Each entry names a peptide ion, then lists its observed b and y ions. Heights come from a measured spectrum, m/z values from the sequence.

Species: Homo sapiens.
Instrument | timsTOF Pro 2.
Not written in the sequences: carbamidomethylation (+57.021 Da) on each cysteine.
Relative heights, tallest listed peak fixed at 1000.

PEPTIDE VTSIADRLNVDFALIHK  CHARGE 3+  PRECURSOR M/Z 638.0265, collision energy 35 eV
m/z=284.172 ab=988 annotation=y2+, m/z=397.256 ab=323 annotation=y3+, m/z=485.769 ab=388 annotation=b9++, m/z=528.795 ab=335 annotation=y9++,
m/z=581.377 ab=418 annotation=y5+, m/z=663.388 ab=453 annotation=y11++, m/z=666.351 ab=241 annotation=b12++, m/z=720.902 ab=400 annotation=y12++,
m/z=728.445 ab=253 annotation=y6+, m/z=743.405 ab=347 annotation=b7+, m/z=756.420 ab=288 annotation=y13++, m/z=758.412 ab=312 annotation=b14++,
m/z=812.962 ab=53 annotation=y14++, m/z=843.472 ab=241 annotation=y7+, m/z=856.478 ab=741 annotation=y15++, m/z=856.489 ab=1000 annotation=b8+,
m/z=907.002 ab=312 annotation=y16++, m/z=970.532 ab=312 annotation=b9+

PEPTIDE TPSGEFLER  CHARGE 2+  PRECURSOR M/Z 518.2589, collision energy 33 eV
m/z=417.246 ab=345 annotation=y3+, m/z=564.314 ab=489 annotation=y4+, m/z=693.357 ab=226 annotation=y5+, m/z=732.356 ab=230 annotation=b7+,
m/z=750.378 ab=294 annotation=y6+, m/z=837.410 ab=1000 annotation=y7+, m/z=934.463 ab=234 annotation=y8+

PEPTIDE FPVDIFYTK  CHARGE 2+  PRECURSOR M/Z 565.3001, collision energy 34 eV
m/z=411.224 ab=1000 annotation=y3+, m/z=459.224 ab=600 annotation=b4+, m/z=558.292 ab=750 annotation=y4+, m/z=572.308 ab=310 annotation=b5+,
m/z=671.376 ab=380 annotation=y5+, m/z=786.403 ab=880 annotation=y6+, m/z=885.472 ab=770 annotation=y7+, m/z=982.524 ab=640 annotation=y8+

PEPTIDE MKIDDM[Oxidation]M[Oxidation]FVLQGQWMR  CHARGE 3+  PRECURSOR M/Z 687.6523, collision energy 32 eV
m/z=403.192 ab=1000 annotation=y6++, m/z=572.248 ab=893 annotation=b9++, m/z=620.297 ab=699 annotation=y4+, m/z=628.790 ab=495 annotation=b10++,
m/z=787.352 ab=272 annotation=y12++, m/z=805.377 ab=466 annotation=y6+, m/z=918.461 ab=107 annotation=y7+, m/z=1044.420 ab=864 annotation=b8+,
m/z=1143.488 ab=815 annotation=b9+, m/z=1256.572 ab=223 annotation=b10+

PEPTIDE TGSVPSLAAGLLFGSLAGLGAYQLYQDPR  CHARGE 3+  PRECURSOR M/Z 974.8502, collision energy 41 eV
m/z=272.172 ab=774 annotation=y2+, m/z=515.257 ab=516 annotation=y4+, m/z=678.321 ab=204 annotation=y5+, m/z=690.849 ab=1000 annotation=y12++,
m/z=713.383 ab=97 annotation=b8+, m/z=791.405 ab=592 annotation=y6+, m/z=919.463 ab=613 annotation=y7+, m/z=1067.609 ab=323 annotation=b12+,
m/z=1210.585 ab=538 annotation=y10+, m/z=1380.691 ab=430 annotation=y12+, m/z=1451.728 ab=108 annotation=y13+

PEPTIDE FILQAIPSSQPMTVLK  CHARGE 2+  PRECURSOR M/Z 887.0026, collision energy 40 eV
m/z=261.160 ab=156 annotation=b2+, m/z=374.244 ab=306 annotation=b3+, m/z=502.302 ab=370 annotation=b4+, m/z=573.340 ab=1000 annotation=b5+,
m/z=686.424 ab=364 annotation=b6+, m/z=688.406 ab=393 annotation=y6+, m/z=783.476 ab=283 annotation=b7+, m/z=816.465 ab=376 annotation=y7+,
m/z=990.529 ab=301 annotation=y9+, m/z=1087.582 ab=225 annotation=y10+, m/z=1200.666 ab=306 annotation=y11+, m/z=1271.703 ab=110 annotation=y12+,
m/z=1399.761 ab=110 annotation=y13+